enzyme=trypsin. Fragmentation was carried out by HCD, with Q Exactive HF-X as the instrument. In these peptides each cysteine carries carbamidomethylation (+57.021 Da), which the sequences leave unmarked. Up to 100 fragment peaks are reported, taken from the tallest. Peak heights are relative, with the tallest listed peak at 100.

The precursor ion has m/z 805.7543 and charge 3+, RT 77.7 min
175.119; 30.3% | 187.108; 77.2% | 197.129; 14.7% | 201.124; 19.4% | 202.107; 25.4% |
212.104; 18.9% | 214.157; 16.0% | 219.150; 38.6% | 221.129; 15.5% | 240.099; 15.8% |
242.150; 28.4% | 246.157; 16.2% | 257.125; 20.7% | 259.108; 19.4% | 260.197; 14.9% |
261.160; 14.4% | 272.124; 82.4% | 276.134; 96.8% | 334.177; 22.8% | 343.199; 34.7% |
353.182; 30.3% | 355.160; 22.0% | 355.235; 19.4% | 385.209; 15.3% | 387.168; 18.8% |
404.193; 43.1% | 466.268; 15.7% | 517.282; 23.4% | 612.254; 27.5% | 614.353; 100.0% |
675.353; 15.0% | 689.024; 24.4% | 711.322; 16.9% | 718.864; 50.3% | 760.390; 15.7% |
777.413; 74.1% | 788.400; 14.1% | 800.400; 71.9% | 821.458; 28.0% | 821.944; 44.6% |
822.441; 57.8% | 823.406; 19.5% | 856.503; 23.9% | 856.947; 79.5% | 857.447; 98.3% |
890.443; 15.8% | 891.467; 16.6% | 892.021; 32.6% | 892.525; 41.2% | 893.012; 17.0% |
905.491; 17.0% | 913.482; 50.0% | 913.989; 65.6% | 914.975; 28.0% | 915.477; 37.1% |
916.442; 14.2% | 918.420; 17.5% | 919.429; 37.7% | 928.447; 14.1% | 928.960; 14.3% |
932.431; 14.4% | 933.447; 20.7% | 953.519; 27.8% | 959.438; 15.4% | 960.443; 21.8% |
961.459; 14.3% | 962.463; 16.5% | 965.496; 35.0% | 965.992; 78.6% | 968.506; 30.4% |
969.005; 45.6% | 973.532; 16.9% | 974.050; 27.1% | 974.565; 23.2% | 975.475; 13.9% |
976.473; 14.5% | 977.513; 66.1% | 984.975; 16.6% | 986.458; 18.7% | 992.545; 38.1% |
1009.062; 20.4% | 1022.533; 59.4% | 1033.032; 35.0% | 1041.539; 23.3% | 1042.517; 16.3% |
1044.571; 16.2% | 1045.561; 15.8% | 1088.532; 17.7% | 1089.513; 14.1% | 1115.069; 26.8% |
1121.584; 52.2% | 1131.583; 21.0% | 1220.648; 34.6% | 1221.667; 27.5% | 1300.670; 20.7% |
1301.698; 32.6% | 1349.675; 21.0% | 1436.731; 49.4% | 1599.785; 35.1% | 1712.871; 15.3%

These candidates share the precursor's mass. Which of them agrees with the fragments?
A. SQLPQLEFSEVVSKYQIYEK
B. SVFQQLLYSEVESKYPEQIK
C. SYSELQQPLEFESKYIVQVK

Answer: B
b and y ions matched in the spectrum: 0 for A, 20 for B and 1 for C.

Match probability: 0.99
What each peak is: 260.197 y2, 614.353 y5, 777.413 y6, 992.545 y8, 1121.584 y9, 1220.648 y10, 1349.675 y11, 675.353 y11²⁺, 1436.731 y12, 718.864 y12²⁺, 1599.785 y13, 800.400 y13²⁺, 1712.871 y14, 856.947 y14²⁺, 913.482 y15²⁺, 977.513 y16²⁺, 1041.539 y17²⁺, 1115.069 y18²⁺, 187.108 b2, 334.177 b3, 760.390 y6-NH3, 968.506 y16-H2O²⁺, 969.005 y16-NH3²⁺, 1033.032 y17-NH3²⁺, 355.160 int. PEQ, 355.235 int. QLL, 404.193 int. FQQ, 857.447 y14²⁺ isotope, 913.989 y15²⁺ isotope